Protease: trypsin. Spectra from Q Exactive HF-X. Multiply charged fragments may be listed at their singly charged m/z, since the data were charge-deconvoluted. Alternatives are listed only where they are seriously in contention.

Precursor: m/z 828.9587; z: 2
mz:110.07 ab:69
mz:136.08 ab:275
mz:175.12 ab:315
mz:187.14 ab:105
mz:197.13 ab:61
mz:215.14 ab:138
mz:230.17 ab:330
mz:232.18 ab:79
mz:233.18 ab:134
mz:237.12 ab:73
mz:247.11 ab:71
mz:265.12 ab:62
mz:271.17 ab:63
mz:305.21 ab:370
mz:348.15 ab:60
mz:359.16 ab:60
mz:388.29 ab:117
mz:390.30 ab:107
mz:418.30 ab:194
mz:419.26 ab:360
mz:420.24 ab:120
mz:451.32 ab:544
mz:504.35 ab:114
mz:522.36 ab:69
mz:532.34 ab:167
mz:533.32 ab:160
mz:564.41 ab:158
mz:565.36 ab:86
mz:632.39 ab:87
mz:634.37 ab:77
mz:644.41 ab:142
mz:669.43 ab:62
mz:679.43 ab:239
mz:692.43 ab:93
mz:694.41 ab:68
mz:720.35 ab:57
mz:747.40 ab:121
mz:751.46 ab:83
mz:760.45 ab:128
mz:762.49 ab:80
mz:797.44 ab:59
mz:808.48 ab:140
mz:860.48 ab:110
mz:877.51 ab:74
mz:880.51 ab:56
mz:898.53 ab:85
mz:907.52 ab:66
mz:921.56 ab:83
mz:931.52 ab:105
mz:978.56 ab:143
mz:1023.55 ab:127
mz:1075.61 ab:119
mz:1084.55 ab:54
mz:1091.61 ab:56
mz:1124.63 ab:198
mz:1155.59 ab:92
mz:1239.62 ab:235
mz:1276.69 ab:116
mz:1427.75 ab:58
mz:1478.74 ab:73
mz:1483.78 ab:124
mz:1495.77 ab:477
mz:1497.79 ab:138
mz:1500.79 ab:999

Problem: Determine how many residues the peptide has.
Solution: Residues: 12.

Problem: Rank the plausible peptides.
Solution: [TMTpro]-ISEYSEAAITIR (near certain, 99%)

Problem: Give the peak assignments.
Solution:
immonium Y 136.08
y1 175.12
y2-NH3 271.17
cleaved tag 305.21
a1 390.30
b1 418.30
b3 634.37
y6 644.41
b4 797.44
y8 860.48
y9 1023.55
b7 1084.55
b8 1155.59
y11 1239.62